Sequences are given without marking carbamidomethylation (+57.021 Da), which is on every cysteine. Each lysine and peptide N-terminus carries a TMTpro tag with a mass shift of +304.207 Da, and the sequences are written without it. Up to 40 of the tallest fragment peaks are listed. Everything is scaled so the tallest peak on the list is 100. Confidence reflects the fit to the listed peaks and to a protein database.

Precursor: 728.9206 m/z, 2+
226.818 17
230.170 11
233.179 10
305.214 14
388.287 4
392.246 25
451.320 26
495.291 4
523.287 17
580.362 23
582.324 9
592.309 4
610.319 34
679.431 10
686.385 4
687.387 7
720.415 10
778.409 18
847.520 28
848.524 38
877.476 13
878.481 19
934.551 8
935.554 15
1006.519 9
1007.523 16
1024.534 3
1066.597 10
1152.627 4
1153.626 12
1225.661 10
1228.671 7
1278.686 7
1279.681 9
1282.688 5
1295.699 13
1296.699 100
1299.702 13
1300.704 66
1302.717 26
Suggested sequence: SMSPAVEK (confident, 99%)
Mods: only the fixed ones
Calculated mass: 1455.8252 Da
Matched intensity: 36%
Backbone bonds with an ion: 6 of 7
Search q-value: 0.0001
Precursor neutral mass: 1455.827 Da
Stretches of unproven order: P4-A5
Fragment matches: 305.214 is intact tag, 392.246 is b(1)+, 451.320 is y(1)+, 495.291 is a(2)+, 523.287 is b(2)+, 580.362 is y(2)+, 582.324 is a(3)+, 592.309 is b(3)-H2O+, 610.319 is b(3)+, 679.431 is y(3)+, 778.409 is b(5)+, 847.520 is y(5)+, 877.476 is b(6)+, 934.551 is y(6)+, 1006.519 is b(7)+

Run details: The sample was digested using trypsin. Source instrument: Orbitrap Fusion Lumos.